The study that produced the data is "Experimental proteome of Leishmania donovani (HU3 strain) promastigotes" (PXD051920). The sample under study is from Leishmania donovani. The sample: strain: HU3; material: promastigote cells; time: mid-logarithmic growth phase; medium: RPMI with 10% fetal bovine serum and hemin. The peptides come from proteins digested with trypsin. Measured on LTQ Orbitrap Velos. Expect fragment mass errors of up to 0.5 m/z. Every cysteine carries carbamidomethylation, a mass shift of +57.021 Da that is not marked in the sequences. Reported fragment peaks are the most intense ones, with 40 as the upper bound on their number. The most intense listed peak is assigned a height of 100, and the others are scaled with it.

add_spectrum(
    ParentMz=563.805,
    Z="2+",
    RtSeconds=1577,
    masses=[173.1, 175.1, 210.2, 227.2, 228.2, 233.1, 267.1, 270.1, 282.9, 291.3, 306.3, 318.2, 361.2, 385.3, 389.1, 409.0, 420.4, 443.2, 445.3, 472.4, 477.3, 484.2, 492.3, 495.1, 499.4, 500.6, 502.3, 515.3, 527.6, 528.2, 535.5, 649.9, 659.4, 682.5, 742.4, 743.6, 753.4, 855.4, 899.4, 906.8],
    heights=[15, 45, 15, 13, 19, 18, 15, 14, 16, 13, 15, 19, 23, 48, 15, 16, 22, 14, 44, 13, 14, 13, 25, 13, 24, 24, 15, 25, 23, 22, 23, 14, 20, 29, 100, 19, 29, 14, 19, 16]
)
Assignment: LRDPAEAQAR, 0.95
Mods: none | Elemental formula: C46H79N17O16 | Calculated monoisotopic mass: 1125.5891 Da | Explained intensity: 37% | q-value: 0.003 | Neutral mass: 1125.595 Da | Residues the ladder does not order: L1-R2, P4-E6, Q8-A9
Peaks accounted for:
| m/z | ion |
|---|---|
| 175.1 | y1 |
| 228.2 | y2-H2O |
| 270.1 | b2 |
| 385.3 | b3 |
| 445.3 | y4 |
| 682.5 | b6 |
| 742.4 | y7 |
| 753.4 | b7 |